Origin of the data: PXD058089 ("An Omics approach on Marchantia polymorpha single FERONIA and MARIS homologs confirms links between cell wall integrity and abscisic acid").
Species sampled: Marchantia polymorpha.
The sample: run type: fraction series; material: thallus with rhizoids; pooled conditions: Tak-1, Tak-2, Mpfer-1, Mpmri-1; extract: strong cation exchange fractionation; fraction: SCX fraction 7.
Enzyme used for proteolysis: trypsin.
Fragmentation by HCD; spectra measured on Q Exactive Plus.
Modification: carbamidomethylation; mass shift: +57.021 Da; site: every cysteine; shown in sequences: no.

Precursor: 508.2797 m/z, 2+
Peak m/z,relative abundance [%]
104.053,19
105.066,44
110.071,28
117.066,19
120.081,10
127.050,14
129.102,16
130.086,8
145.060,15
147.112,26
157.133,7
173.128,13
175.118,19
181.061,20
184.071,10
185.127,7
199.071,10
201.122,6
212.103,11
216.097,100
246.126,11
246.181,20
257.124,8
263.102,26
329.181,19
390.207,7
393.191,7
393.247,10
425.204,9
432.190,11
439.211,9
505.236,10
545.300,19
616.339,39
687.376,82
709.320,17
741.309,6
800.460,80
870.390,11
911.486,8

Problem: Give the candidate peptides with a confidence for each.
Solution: SQLAALQER (99%)

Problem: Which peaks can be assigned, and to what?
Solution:
216.097,b2
687.376,y6
800.460,y7
616.339,y5
329.181,b3
175.118,y1
545.300,y4
199.071,b2-NH3
911.486,y8-NH3
157.133,int LA-CO
185.127,int LA

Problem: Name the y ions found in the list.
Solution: y1, y4, y5, y6 and y7.

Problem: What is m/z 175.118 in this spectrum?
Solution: The peak at m/z 175.118 is the ion y1, which here means the last residue (R), charge 1+.

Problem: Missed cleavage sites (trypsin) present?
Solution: There are none.